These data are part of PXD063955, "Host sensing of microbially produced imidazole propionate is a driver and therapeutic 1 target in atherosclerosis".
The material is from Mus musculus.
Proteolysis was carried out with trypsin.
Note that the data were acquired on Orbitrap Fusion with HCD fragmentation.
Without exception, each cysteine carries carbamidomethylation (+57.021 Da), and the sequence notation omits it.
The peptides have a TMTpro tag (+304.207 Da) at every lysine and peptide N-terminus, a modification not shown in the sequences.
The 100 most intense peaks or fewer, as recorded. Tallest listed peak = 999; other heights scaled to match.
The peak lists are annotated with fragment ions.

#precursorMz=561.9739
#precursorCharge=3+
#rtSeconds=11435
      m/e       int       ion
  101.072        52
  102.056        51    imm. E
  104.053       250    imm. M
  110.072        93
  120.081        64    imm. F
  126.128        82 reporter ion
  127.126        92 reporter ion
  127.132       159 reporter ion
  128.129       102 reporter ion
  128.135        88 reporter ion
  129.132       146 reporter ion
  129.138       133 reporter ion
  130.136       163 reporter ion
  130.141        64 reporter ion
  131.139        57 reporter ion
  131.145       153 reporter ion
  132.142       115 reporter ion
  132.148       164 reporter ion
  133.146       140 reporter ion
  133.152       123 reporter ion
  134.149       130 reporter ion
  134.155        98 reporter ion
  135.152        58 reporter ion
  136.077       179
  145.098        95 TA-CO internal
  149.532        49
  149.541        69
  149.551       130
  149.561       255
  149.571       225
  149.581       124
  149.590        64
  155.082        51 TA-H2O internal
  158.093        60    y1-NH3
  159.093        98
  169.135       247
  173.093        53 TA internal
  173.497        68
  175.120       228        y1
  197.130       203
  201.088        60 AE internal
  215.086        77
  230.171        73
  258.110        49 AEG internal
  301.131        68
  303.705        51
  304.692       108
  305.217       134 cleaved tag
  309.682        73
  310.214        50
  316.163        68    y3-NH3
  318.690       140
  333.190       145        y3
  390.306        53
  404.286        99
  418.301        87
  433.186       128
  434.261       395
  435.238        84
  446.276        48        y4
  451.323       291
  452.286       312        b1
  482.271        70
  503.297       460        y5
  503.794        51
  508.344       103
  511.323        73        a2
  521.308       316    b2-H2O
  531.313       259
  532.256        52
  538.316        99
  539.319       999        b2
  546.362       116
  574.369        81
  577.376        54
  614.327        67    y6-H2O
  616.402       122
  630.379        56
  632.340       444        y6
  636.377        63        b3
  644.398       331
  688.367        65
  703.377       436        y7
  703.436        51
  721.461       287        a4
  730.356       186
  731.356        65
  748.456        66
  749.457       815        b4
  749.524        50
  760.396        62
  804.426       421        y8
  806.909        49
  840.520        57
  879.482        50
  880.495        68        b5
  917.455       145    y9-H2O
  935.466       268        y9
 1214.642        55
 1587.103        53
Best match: FSPLMTAEGLGTR, probability 99%
Explained intensity: 60%; Bonds covered: 11 of 12; Source protein: Pyridoxal-dependent decarboxylase domain-containing protein 1 (Pdxdc1, Q99K01); Residues: 459-471; Taxon: Mus musculus